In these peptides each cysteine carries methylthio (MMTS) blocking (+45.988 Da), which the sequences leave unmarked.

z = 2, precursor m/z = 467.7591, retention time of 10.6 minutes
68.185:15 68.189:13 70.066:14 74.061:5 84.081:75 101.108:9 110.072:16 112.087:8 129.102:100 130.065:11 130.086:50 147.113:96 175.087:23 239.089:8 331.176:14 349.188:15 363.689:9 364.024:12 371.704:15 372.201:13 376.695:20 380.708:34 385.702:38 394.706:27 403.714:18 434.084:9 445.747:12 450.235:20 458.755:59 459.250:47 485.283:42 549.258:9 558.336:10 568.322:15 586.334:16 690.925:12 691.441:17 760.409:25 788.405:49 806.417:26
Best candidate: RKAETW(+15.99)K, high
Calculated mass: 933.5032 Da
Precursor mass error: +0.5 ppm
Bonds covered: 3 of 6
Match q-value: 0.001
Measured neutral mass: 933.504 Da
Order not shown by the fragments: R1-E4
Fragment annotation: 74.061 = imm T, 84.081 = imm K-NH3, 101.108 = imm K, 112.087 = imm R-NH3, 129.102 = y1-H2O, 130.086 = y1-NH3, 147.113 = y1, 331.176 = y2-H2O, 349.188 = y2, 385.702 = b6-H2O^2+, 394.706 = b6^2+, 450.235 = y3, 458.755 = precursor-H2O^2+, 459.250 = precursor-NH3^2+, 485.283 = b4, 558.336 = a5, 568.322 = b5-H2O, 586.334 = b5, 760.409 = a6, 788.405 = b6

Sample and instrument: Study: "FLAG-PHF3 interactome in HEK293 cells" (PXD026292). Taxonomy: Homo sapiens. Experimental condition: strain: HEK293T; material: cells (anti-FLAG immunoprecipitate); treatment: empty vector control; time: 48 h after transfection; extract: glycine eluate, trypsin digest. Digested with trypsin. Note that the data were acquired on Q Exactive with HCD fragmentation.